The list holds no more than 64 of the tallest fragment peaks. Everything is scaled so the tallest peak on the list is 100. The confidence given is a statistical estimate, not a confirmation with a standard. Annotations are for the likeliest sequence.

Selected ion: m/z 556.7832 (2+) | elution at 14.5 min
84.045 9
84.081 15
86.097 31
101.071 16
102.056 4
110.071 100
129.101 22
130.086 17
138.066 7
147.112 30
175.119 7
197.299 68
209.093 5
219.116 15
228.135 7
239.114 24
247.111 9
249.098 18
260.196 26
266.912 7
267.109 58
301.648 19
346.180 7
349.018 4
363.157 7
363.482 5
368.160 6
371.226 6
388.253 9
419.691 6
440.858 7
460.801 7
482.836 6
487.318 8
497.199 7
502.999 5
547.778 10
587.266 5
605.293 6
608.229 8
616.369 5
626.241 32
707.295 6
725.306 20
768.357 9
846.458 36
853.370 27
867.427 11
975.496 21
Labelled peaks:
110.071: imm(H)
267.109: b2
846.458: y7
626.241: b5
86.097: imm(L/I)
147.112: y1
853.370: b7
260.196: y2
239.114: a2
129.101: y1-H2O
975.496: y8
725.306: b6
249.098: b2-H2O
130.086: y1-NH3
101.071: imm(Q)
84.081: imm(K-NH3)
547.778: precursor-H2O++
84.045: imm(E-H2O)
388.253: y3
487.318: y4
608.229: b5-H2O
228.135: internal-VQ
363.157: b6++
497.199: b4
371.226: y3-NH3
707.295: b6-H2O
368.160: b3
616.369: y5
102.056: imm(E)
Peptide: HETQ[Deamidated]EVQIK
Confidence in the match: 0.98
Modifications: deamidation on Q4; Precursor mass error: +0.8 ppm; Intensity explained: 73%; Measured neutral mass: 1111.552 Da; Order not fixed by the main ion series: none

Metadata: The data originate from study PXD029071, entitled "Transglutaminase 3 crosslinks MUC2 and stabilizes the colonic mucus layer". The biological source of the sample is Mus musculus. The study asks whether transglutaminase 3 (TGM3) cross-links the MUC2 mucin and stabilizes the colonic mucus layer. Colonic mucus from wild-type and Tgm3 knockout mice was separated by composite agarose-PAGE, and MUC2 bands were excised and analysed by LC-MS/MS to characterise the mucin. Experimental condition: strain: C57BL/6N; material: colonic mucus, MUC2 gel band; genotype: wild type. Proteins were cut into peptides with trypsin. Mass spectrometer: Q Exactive HF. Fragmentation method: HCD.